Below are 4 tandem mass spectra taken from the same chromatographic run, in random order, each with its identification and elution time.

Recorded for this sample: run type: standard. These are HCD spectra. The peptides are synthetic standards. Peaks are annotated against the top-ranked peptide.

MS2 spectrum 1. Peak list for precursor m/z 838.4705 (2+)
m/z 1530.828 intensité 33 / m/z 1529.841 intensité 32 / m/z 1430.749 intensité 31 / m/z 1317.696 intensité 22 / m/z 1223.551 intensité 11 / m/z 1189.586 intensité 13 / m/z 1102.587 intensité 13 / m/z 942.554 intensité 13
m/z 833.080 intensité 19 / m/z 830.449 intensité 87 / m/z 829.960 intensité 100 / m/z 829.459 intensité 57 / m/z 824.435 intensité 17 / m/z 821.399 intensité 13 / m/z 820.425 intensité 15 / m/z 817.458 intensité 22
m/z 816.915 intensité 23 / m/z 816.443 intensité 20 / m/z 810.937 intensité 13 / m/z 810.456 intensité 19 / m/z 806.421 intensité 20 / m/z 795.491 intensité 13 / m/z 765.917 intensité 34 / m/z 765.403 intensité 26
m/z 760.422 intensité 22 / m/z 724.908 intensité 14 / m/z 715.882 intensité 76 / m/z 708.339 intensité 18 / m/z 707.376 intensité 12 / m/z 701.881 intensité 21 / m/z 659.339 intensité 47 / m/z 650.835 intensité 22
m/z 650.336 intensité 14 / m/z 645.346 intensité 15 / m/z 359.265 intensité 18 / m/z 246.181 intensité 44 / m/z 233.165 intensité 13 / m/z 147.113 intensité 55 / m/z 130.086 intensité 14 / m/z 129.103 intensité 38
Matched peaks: [(129.103, "a2"), (130.086, "y1-NH3"), (147.113, "y1"), (246.181, "y2"), (359.265, "y3"), (650.336, "b12-H2O^2"), (650.835, "b12-NH3^2"), (659.339, "b12^2"), (707.376, "b13-NH3^2"), (715.882, "b13^2"), (724.908, "y12^2"), (760.422, "y13^2"), (765.403, "b14^2"), (795.491, "b8"), (829.459, "p-H2O^2"), (829.960, "p-NH3^2"), (942.554, "b9"), (1102.587, "b10"), (1317.696, "b12"), (1430.749, "b13"), (1529.841, "b14")]
Hits:
  GVAGLLQRFC[Carbamidomethyl]SQLVK [0.95]
RT (min): 49.1

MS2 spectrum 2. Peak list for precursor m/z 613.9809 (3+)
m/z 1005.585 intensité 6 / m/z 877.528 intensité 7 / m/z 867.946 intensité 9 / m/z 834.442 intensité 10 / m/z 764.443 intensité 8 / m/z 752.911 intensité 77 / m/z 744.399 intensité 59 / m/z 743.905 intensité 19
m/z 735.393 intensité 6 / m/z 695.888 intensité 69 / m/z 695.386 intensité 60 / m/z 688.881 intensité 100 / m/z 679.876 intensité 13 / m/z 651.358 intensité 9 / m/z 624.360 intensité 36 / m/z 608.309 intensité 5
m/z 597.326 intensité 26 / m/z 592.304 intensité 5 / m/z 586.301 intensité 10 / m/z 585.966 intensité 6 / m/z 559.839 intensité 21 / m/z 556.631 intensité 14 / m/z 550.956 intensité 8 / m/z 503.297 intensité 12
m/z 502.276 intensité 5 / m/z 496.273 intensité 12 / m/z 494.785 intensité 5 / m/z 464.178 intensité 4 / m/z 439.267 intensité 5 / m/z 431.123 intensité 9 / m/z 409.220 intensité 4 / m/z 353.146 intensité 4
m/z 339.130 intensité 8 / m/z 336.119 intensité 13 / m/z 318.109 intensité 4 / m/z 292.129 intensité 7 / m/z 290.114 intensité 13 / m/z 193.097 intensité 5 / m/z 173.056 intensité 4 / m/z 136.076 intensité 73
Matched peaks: [(136.076, "imm(Y)"), (173.056, "b2"), (292.129, "internal-YQ"), (318.109, "b3-H2O"), (336.119, "b3"), (409.220, "y3"), (439.267, "y7^2"), (464.178, "b4"), (494.785, "y8-NH3^2"), (502.276, "y12^3"), (503.297, "y8^2"), (556.631, "y13^3"), (559.839, "y9^2"), (608.309, "p-NH3^3"), (624.360, "y10^2"), (651.358, "y5"), (679.876, "y11-H2O^2"), (688.881, "y11^2"), (743.905, "y12-H2O^2"), (744.399, "y12-NH3^2"), (752.911, "y12^2"), (764.443, "y6"), (834.442, "y13^2"), (877.528, "y7"), (1005.585, "y8")]
Hits:
  DGYQEEIQLLNKAYR [0.99]
RT (min): 40.8

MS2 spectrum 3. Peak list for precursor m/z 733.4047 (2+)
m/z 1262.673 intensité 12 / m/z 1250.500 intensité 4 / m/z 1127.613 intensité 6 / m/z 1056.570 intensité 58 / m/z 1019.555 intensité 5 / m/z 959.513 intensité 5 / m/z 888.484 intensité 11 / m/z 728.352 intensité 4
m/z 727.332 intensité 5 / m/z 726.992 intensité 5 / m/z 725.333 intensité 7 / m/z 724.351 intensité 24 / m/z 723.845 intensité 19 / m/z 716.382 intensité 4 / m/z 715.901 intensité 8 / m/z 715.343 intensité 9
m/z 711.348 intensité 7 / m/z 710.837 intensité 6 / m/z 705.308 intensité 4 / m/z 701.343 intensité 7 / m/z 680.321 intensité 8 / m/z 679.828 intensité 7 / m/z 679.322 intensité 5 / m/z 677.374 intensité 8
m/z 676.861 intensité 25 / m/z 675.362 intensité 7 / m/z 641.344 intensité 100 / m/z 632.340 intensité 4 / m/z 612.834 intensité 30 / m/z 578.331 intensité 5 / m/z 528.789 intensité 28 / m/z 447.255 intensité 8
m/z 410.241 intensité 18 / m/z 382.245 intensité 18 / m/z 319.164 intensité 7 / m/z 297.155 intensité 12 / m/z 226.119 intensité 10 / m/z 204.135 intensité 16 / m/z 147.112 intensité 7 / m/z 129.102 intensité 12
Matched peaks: [(129.102, "y1-H2O"), (147.112, "y1"), (204.135, "y2"), (226.119, "internal-AGP"), (297.155, "internal-AGPA"), (319.164, "y3"), (382.245, "a5"), (410.241, "b5"), (447.255, "y4"), (528.789, "y11^2"), (578.331, "b7"), (612.834, "y13^2"), (632.340, "y14-H2O^2"), (641.344, "y14^2"), (675.362, "y6"), (676.861, "y15^2"), (888.484, "y9"), (959.513, "y10"), (1019.555, "b12"), (1056.570, "y11"), (1127.613, "y12"), (1262.673, "b14")]
Hits:
  LAGPAPAGGVLDKDGK [0.99]
RT (min): 26.4

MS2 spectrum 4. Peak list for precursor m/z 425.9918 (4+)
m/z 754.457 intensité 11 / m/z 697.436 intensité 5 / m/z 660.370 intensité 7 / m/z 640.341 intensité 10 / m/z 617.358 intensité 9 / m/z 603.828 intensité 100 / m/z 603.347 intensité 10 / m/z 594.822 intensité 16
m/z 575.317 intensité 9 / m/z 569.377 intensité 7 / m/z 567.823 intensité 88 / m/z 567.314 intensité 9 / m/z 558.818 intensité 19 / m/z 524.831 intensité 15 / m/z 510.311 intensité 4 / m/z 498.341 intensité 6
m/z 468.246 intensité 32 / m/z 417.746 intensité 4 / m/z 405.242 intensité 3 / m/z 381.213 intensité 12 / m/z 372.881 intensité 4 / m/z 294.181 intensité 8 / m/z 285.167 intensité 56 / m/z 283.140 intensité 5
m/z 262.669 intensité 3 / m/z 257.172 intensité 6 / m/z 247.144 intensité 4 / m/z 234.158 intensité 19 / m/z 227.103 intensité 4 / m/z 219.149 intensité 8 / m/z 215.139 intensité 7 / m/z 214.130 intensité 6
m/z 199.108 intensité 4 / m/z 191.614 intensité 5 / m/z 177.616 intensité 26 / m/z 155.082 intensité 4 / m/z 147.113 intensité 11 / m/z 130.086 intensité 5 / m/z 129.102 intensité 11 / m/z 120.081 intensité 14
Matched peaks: [(120.081, "imm(F)"), (129.102, "y1-H2O"), (130.086, "y1-NH3"), (147.113, "y1"), (191.614, "b4^2"), (214.130, "b2"), (257.172, "a3"), (285.167, "b3"), (294.181, "y2"), (381.213, "y3"), (405.242, "b8^2"), (468.246, "y4"), (510.311, "b10^2"), (558.818, "b11-H2O^2"), (567.314, "y5"), (567.823, "b11^2"), (575.317, "y10^2"), (594.822, "y11-H2O^2"), (603.828, "y11^2"), (617.358, "b12^2"), (660.370, "y12^2")]
Hits:
  GRAPLGTRPLDVSSFK [0.99]
RT (min): 32.0